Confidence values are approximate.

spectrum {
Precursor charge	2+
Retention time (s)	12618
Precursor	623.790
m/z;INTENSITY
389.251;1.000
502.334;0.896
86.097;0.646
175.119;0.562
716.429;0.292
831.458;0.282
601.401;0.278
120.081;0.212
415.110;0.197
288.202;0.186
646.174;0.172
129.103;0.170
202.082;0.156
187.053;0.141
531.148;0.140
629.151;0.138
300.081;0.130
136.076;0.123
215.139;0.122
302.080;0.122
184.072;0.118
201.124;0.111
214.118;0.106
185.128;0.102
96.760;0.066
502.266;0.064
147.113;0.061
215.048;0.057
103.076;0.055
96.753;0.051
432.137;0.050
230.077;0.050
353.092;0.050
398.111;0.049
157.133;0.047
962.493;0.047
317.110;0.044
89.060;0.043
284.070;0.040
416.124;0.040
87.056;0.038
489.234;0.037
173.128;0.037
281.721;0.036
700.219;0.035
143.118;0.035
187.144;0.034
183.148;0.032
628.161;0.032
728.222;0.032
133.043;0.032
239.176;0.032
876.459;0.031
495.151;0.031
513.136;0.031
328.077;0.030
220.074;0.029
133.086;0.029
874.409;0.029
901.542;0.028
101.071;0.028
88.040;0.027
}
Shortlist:
1) C(pyrocam)ASNDDVITIR, 75%
Fragment assignments: 175.12 [y1], 288.20 [y2], 389.25 [y3], 502.33 [y4], 601.40 [y5], 716.43 [y6], 831.46 [y7], 215.05 [b2], 302.08 [b3], 416.12 [b4], 531.15 [b5], 646.17 [b6], 284.07 [b3-H2O], 398.11 [b4-H2O], 513.14 [b5-H2O], 628.16 [b6-H2O], 629.15 [b6-NH3], 728.22 [b7-NH3], 187.05 [a2], 184.07 [internal SN-H2O], 187.14 [internal IT-CO], 202.08 [internal SN], 215.14 [internal IT], 230.08 [internal ND], 317.11 [internal SND], 432.14 [internal SNDD], 86.10 [immonium L/I], 87.06 [immonium N], 88.04 [immonium D]

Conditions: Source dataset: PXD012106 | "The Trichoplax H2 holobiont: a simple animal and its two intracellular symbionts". Derived from Trichoplax sp. H2. Conditions of this sample: material: whole animals. enzyme=trypsin. Acquisition: HCD on Q Exactive.